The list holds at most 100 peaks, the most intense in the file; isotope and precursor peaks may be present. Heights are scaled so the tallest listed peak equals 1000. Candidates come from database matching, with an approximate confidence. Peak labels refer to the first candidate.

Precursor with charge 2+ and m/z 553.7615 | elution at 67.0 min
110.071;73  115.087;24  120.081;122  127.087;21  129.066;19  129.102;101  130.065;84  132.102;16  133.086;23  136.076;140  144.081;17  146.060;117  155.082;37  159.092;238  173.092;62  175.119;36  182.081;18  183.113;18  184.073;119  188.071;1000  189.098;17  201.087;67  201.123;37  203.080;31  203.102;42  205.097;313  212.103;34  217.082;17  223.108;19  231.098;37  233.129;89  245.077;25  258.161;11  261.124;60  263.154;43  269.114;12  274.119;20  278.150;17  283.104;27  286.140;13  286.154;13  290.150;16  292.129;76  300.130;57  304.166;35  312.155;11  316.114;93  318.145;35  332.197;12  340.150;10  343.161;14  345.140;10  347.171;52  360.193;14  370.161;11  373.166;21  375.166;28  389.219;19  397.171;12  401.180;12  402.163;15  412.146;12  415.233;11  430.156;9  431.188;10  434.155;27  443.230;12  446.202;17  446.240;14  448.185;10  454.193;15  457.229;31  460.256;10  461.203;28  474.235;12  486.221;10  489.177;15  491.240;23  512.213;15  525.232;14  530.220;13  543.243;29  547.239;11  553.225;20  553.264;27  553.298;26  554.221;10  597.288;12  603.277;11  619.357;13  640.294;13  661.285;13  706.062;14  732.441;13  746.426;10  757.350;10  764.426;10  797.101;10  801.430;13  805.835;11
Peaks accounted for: [(136.076, "imm. Y"), (159.092, "imm. W"), (173.092, "a2"), (201.087, "b2"), (205.097, "y1"), (212.103, "int GGP"), (286.140, "int DLG"), (286.154, "y2-18"), (304.166, "y2"), (316.114, "b3"), (318.145, "int GPY"), (343.161, "int DLGG"), (360.193, "int PYV"), (375.166, "int GGPY"), (486.221, "b5"), (525.232, "b6-18"), (543.243, "b6"), (640.294, "b7")]
Likeliest peptide: AEDLGGPYVW (secure)
Elemental formula: C52H71N11O16
Calculated monoisotopic mass: 1105.5080 Da
Mass error: +0.4 ppm
Bonds covered: 7 of 9
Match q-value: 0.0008
Organism: Homo sapiens
Measured neutral mass: 1105.508 Da
Order taken from the database: A1-E2, L4-G5

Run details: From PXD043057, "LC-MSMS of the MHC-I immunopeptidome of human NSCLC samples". Organism(s): Homo sapiens. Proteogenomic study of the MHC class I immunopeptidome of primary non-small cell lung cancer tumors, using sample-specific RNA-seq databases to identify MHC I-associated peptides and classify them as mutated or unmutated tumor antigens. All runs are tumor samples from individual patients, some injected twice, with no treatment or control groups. Experimental condition: material: lung tumor tissue; clinical group: non-small cell lung carcinoma; extract: MHC class I immunoprecipitation (W6/32), eluted peptides. The workflow contained no protease digestion step. The instrument used was orbitrap.